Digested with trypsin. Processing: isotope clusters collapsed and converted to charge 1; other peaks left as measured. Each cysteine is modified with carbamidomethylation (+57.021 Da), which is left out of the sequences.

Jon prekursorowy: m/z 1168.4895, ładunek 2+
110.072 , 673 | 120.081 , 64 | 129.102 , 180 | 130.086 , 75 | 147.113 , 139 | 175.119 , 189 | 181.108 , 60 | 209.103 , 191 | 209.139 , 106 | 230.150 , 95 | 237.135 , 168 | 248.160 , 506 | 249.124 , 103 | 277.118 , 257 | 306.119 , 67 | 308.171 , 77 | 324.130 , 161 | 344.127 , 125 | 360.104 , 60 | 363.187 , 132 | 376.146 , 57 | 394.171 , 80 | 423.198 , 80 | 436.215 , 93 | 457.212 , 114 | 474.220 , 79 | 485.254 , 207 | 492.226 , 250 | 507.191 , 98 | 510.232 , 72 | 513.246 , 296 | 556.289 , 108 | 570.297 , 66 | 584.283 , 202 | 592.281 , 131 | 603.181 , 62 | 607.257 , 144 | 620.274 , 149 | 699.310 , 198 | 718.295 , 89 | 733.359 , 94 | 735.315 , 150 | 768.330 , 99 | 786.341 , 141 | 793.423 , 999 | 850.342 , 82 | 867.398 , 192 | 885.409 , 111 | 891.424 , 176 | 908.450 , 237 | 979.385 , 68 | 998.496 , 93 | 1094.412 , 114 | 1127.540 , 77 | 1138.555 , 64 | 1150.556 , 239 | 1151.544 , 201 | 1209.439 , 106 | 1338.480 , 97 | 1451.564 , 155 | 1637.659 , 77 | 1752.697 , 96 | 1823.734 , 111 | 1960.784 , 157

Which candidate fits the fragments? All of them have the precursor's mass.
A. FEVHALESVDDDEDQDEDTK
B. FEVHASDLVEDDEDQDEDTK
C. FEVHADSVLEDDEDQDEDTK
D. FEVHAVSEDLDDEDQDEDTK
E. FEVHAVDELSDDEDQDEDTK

C (FEVHADSVLEDDEDQDEDTK). Totals of matched b and y ions: 17 for A, 20 for B, 24 for C, 17 for D and 17 for E.

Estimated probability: 99%
Ions assigned:
110.072: imm H
248.160: y2
513.246: b4
277.118: b2
492.226: y4
485.254: a4
584.283: b5
699.310: b6
867.398: b8-18
209.103: int(HA)
129.102: y1-18
237.135: int(VH)
324.130: int(HAD)
1960.784: y17
1451.564: y12
735.315: y6
607.257: y5
786.341: b7
147.113: y1
363.187: y3
1094.412: y9
1823.734: y16
885.409: b8
556.289: a5
209.139: int(VH-28)
1209.439: y10
249.124: a2
768.330: b7-18
1338.480: y11
1752.697: y15
230.150: y2-18
998.496: b9
718.295: y6-17
850.342: y7
423.198: int(VHAD)
474.220: y4-18
1127.540: b10
1637.659: y14
308.171: int(VHA)
130.086: y1-17
979.385: y8
120.081: imm F
360.104: int(EDD)
181.108: int(HA-28)